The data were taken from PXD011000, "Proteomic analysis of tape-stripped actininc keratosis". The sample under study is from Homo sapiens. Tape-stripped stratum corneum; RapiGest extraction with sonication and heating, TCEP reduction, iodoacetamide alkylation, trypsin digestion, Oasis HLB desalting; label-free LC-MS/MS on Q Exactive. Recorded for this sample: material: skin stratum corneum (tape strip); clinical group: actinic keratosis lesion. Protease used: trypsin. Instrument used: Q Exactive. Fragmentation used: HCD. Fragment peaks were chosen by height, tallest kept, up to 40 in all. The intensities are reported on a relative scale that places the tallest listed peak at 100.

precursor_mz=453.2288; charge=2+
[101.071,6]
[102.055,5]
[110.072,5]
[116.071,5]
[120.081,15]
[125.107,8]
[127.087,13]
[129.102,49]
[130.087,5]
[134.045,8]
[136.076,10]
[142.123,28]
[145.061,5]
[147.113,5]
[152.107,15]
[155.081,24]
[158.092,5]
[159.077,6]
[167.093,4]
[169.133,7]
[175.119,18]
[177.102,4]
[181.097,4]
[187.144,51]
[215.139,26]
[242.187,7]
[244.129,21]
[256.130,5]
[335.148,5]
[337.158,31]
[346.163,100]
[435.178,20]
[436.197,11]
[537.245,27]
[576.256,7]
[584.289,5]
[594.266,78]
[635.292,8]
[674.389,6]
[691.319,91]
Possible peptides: {"LTPGTTC[Carbamidomethyl]R": "almost certain"}
Share of listed intensity explained: 66%
Protein: Kallikrein-13 (KLK13, Q9UKR3)
Position in protein: 151-158
Protein's organism: Homo sapiens
Measured neutral mass: 904.443 Da
Marked peaks: 127.09 [int. PG-CO], 155.08 [int. PG], 158.09 [y1-NH3], 159.08 [int. GT], 175.12 [y1], 187.14 [a2], 215.14 [b2], 256.13 [int. TPG], 335.15 [y2], 337.16 [y6-H2O²⁺], 346.16 [y6²⁺], 436.20 [y3], 537.25 [y4], 576.26 [y5-H2O], 594.27 [y5], 691.32 [y6]